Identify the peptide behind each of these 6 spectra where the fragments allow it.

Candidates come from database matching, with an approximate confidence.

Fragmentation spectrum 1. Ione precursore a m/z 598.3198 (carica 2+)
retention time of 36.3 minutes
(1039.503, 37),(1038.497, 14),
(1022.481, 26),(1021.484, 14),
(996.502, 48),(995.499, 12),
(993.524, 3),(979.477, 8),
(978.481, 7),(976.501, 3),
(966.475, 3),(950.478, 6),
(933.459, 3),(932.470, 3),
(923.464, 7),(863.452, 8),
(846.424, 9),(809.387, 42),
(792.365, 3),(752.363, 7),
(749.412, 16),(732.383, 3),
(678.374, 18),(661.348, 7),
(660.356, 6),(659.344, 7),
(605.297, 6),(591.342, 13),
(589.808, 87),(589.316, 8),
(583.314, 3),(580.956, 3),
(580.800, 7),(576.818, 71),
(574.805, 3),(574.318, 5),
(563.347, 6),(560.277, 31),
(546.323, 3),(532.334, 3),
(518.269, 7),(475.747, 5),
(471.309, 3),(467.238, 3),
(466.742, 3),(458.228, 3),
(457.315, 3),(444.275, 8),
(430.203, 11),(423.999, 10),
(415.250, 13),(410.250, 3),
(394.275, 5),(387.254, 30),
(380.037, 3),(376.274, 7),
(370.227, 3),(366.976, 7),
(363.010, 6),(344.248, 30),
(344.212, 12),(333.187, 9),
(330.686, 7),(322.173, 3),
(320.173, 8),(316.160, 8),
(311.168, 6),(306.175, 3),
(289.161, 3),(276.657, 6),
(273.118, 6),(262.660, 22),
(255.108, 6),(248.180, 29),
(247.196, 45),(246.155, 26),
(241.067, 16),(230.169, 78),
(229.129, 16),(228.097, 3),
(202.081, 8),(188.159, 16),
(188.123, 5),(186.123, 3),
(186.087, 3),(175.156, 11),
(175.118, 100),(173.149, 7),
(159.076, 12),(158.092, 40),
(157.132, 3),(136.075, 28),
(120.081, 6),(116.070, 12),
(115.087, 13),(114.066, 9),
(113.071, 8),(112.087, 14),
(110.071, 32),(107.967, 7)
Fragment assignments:
112.087  imm. R-NH3
120.081  imm. F
158.092  y1-NH3+
175.118  y1+
229.129  y2-NH3+
230.169  intact tag
246.155  y2+
255.108  int(SAN-H2O)
273.118  int(SAN)
316.160  y3-NH3+
330.686  b4-H2O++
333.187  y3+
387.254  b1+
430.203  y4-NH3+
444.275  b2+
466.742  b7-H2O++
467.238  b7-NH3++
475.747  b7++
518.269  y5+
563.347  a3+
574.318  b3-NH3+
589.316  prec-H2O++
589.808  prec-NH3++
591.342  b3+
605.297  y6+
661.348  b4-NH3+
678.374  b4+
732.383  b5-NH3+
749.412  b5+
752.363  y7+
792.365  y8-NH3+
809.387  y8+
846.424  b6-NH3+
863.452  b6+
932.470  b7-H2O+
933.459  b7-NH3+
950.478  b7+
Leading candidate: (+229.16)-R(+0.98)GFSANSAR
Reliability: probable
Other contenders: nothing close

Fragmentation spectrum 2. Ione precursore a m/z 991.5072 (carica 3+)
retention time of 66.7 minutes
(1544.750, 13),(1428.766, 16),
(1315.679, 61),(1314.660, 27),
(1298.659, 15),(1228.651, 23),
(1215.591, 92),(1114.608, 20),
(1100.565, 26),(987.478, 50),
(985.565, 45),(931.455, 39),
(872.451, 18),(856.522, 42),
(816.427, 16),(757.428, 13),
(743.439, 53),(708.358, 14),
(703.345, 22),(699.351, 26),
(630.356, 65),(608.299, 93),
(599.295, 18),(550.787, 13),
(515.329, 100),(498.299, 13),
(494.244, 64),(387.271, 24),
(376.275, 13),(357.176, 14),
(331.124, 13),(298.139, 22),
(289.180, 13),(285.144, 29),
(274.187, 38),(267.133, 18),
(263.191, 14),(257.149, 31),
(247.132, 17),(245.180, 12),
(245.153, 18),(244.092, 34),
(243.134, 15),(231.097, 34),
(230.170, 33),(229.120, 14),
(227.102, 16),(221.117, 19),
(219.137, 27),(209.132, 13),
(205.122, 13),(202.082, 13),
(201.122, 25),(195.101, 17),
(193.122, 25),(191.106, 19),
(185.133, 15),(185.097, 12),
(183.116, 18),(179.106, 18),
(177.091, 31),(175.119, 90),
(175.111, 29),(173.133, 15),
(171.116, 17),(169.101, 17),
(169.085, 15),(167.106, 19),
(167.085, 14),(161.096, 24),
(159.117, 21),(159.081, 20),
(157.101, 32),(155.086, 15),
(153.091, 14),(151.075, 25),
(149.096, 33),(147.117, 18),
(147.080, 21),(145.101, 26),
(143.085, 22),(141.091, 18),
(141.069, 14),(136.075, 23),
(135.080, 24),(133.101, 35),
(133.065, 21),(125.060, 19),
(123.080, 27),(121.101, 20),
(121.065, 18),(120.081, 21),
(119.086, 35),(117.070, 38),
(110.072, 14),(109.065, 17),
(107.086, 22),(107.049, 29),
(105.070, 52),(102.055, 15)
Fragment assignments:
102.055  imm. E
175.119  y1+
201.122  int(VT)
202.082  int(SN)
230.170  intact tag
231.097  int(TE)
243.134  int(EL)
244.092  int(NE)
274.187  y2+
331.124  int(SNE)
357.176  int(LDQ)
387.271  y3+
494.244  b6++
498.299  y4-NH3+
515.329  y4+
550.787  b7++
599.295  b8-H2O++
608.299  b8++
630.356  y5+
699.351  b10-H2O++
708.358  b10++
743.439  y6+
757.428  b4+
856.522  y7+
872.451  b5+
985.565  y8+
987.478  b6+
1100.565  b7+
1114.608  y9+
1215.591  b8+
1228.651  y10+
1298.659  y11-NH3+
1314.660  b9+
1315.679  y11+
1428.766  y12+
1544.750  b11+
Leading candidate: (+229.16)-LEDK(+42.01)DDLDVTELSNEELLDQLVR
Reliability: probable
Other contenders: nothing close

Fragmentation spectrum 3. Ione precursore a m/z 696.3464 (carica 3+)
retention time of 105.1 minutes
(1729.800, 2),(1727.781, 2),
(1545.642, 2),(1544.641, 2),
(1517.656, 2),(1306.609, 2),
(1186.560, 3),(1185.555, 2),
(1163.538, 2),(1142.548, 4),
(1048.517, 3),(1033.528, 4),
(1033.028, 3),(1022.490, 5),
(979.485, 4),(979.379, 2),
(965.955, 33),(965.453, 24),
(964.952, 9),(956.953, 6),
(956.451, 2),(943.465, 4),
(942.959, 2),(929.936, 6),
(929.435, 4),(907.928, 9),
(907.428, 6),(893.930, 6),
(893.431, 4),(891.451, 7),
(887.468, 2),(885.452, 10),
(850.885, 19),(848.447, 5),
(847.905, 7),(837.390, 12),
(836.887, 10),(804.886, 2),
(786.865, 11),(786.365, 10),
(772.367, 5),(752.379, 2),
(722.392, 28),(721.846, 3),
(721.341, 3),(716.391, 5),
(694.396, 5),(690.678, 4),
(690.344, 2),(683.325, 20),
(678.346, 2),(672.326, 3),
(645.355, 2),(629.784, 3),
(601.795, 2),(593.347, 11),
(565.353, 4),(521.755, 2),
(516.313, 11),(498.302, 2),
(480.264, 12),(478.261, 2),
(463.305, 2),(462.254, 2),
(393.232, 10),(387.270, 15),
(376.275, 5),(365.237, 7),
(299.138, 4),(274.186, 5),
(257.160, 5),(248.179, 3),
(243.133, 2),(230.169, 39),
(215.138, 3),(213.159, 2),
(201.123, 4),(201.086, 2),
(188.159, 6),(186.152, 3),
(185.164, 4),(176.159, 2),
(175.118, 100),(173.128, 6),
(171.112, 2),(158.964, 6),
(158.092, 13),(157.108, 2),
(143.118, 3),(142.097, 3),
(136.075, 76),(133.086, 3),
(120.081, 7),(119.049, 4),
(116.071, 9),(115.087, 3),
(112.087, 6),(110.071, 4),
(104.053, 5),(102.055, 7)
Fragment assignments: -
Leading candidate: not identified

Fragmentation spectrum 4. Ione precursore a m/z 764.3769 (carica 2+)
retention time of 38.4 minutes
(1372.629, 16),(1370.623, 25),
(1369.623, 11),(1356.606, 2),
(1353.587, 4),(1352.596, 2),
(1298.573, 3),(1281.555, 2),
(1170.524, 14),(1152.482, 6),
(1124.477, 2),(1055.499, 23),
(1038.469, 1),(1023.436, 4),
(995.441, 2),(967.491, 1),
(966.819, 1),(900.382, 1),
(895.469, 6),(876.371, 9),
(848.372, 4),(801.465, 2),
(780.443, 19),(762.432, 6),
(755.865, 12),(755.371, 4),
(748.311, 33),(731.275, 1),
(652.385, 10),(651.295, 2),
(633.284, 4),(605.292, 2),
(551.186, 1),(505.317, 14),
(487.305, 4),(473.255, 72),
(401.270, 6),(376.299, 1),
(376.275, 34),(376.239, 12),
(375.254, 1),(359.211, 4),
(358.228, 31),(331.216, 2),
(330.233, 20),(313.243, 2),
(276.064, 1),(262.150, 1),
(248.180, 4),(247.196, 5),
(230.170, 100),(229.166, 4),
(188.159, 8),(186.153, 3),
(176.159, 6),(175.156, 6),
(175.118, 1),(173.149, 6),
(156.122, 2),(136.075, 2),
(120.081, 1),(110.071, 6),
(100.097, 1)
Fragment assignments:
120.081  imm. F
230.170  intact tag
276.064  int(N(+0.98)C(+57.02))
330.233  a1+
358.228  b1+
376.275  y1+
473.255  b2+
487.305  y2-H2O+
505.317  y2+
605.292  a3+
633.284  b3+
652.385  y3+
748.311  b4+
755.371  prec-H2O++
755.865  prec-NH3++
762.432  y4-H2O+
780.443  y4+
848.372  a5+
876.371  b5+
895.469  y5+
995.441  a6+
1023.436  b6+
1038.469  y6-NH3+
1055.499  y6+
1124.477  a7+
1152.482  b7+
1170.524  y7+
Leading candidate: (+229.16)-QN(+0.98)C(+57.02)DQFEK(+229.16)
Reliability: confident
Other contenders: nothing close

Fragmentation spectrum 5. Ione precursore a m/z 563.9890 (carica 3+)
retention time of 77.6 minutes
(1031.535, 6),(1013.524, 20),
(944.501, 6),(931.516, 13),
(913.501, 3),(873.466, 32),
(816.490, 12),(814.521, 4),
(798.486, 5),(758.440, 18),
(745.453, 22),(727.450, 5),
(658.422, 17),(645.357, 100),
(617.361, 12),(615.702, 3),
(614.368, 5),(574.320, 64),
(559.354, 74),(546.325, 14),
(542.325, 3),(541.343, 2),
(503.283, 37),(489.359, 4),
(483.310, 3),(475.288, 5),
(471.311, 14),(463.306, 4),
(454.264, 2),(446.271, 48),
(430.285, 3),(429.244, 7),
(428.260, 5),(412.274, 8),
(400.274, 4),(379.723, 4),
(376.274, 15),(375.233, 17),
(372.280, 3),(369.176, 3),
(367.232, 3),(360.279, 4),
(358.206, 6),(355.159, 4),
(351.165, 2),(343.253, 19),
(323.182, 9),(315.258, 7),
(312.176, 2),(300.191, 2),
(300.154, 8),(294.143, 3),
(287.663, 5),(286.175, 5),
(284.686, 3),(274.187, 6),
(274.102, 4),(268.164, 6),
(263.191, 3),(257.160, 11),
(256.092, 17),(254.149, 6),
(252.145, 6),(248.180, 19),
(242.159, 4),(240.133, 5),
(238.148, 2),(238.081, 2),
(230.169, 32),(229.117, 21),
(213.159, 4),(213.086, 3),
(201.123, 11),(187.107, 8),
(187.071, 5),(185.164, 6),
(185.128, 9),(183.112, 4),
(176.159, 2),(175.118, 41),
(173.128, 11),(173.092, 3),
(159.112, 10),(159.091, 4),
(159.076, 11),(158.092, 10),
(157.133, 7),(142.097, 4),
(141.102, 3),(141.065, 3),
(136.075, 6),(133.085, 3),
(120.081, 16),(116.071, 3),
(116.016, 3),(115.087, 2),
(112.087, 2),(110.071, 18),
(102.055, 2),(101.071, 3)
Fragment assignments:
112.087  imm. R-NH3
141.065  int(AS-H2O)
157.133  int(AL-CO)
158.092  y1-NH3+
159.076  int(AS)
159.112  int(SV-CO)
173.092  int(AT)
173.128  int(TV-CO)
175.118  y1+
183.112  int(TV-H2O)
185.128  int(AL)
185.164  int(VI-CO)
187.071  int(DA)
187.107  int(SV)
201.123  int(TV)
213.159  int(VI)
229.117  int(LD)
230.169  intact tag
256.092  int(DAS-H2O)
257.160  y2-NH3+
268.164  int(IAT-H2O)
274.102  int(DAS)
274.187  y2+
286.175  int(IAT)
300.154  int(ALD)
300.191  int(SVI)
315.258  a1+
343.253  b1+
358.206  y3-NH3+
375.233  y3+
428.260  y4-H2O+
429.244  y4-NH3+
446.271  y4+
475.288  a2+
503.283  b2+
541.343  y5-H2O+
542.325  y5-NH3+
546.325  a3+
559.354  y5+
574.320  b3+
617.361  a4+
645.357  b4+
658.422  y6+
727.450  y7-H2O+
745.453  y7+
758.440  b5+
798.486  y8-H2O+
816.490  y8+
873.466  b6+
913.501  y9-H2O+
931.516  y9+
944.501  b7+
1013.524  b8-H2O+
1031.535  b8+
Leading candidate: (+229.16)-LC(+57.02)AALDASVIATVR at M+1
Reliability: confident
Other contenders: nothing close

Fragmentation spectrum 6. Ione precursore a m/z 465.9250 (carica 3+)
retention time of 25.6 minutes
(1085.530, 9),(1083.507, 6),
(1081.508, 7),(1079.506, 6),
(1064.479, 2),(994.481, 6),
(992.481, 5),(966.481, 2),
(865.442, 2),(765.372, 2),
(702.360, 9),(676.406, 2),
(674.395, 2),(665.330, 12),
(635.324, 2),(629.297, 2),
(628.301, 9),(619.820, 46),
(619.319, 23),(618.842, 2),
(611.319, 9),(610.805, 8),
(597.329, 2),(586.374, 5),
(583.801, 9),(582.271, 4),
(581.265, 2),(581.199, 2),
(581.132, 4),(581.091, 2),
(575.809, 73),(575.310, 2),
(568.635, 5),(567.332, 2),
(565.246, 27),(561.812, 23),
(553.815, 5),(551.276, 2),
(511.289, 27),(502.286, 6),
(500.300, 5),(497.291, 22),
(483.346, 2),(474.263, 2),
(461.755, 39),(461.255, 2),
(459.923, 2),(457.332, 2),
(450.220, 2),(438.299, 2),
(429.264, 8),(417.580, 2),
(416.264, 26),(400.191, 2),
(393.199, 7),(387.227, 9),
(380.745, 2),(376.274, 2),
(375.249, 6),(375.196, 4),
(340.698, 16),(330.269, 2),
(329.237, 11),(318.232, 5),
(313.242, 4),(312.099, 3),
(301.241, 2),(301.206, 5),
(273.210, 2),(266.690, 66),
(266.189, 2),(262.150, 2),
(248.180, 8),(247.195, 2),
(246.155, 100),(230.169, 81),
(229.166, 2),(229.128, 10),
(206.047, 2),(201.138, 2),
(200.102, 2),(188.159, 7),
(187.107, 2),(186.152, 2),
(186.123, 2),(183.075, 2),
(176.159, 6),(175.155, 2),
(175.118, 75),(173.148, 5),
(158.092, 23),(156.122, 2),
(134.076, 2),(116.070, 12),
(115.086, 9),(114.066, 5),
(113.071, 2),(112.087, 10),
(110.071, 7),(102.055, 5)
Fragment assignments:
102.055  imm. E
112.087  imm. R-NH3
158.092  y1-NH3+
175.118  y1+
229.128  y2-NH3+
230.169  intact tag
246.155  y2+
375.196  y3+
393.199  b1+
416.264  y5++
450.220  b2+
457.332  int(K(+229.16)V)
459.923  prec-H2O+++
461.755  b4++
474.263  y4+
502.286  y7++
511.289  b5++
565.246  b3+
575.809  b6++
586.374  int(K(+229.16)VE)
Leading candidate: (+229.16)-M(+31.99)GDK(+229.16)VEAR
Reliability: probable
Other contenders: nothing close

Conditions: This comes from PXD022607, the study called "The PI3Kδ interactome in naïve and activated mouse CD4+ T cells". Sample: Mus musculus. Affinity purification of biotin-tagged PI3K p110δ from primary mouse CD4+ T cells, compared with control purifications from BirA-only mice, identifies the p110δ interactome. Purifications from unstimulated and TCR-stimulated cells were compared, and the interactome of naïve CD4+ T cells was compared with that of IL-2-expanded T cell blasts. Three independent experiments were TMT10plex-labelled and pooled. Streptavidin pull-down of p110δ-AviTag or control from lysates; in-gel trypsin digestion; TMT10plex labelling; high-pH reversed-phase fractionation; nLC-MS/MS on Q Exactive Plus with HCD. Sample conditions: material: CD4+ T cell blasts; extract: streptavidin affinity purification; mixed: p110δ-AviTag vs control pull-down, unstimulated vs TCR-stimulated. The enzyme used for digestion was trypsin. Instrument: Q Exactive Plus; fragmentation: HCD.